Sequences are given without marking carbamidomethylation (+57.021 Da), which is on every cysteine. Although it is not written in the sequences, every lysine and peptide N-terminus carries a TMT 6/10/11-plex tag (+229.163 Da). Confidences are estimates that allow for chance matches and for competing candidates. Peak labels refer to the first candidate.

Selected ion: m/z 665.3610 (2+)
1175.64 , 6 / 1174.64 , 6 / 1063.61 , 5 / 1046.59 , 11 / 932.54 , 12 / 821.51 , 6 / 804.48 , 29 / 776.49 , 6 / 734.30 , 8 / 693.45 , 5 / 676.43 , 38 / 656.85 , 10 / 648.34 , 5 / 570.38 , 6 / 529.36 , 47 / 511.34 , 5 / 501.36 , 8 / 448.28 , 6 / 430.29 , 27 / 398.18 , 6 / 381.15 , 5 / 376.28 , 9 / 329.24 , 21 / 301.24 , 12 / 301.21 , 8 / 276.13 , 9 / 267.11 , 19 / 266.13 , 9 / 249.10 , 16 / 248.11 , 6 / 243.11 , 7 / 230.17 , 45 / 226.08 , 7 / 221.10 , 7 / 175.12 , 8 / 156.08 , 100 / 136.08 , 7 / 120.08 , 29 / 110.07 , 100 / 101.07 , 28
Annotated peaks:
156.08,y(1)
110.07,imm(H)
529.36,b(3)
230.17,cleaved tag
676.43,b(4)
804.48,b(5)
120.08,imm(F)
101.07,imm(Q)
430.29,b(2)
329.24,b(1)
267.11,y(2)-17
301.24,a(1)
932.54,b(6)
1046.59,b(7)
656.85,parent-17^2
266.13,y(2)-18
276.13,int(FQ)
501.36,a(3)
243.11,int(QN)
776.49,a(5)
1175.64,b(8) M+1
398.18,y(3)
1174.64,b(8)
511.34,b(3)-18
381.15,y(3)-17
Candidates, best first:
* VTVFQQNQH (0.99)
Molecular formula: C56[13C]4H93N16[15N]O17
Intensity explained: 85%
Bonds covered: 8 of 8
Organism: Oreochromis niloticus
Order not fixed by the main ion series: none

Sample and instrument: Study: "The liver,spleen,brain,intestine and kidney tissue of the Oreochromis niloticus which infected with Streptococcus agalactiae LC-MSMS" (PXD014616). Sample species: Oreochromis niloticus niloticus. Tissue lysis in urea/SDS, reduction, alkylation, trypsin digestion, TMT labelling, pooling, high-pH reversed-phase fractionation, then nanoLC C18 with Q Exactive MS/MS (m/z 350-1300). Experimental condition: fraction: 5. enzyme=trypsin. Mass spectrometer: Q Exactive. Fragmentation method: HCD.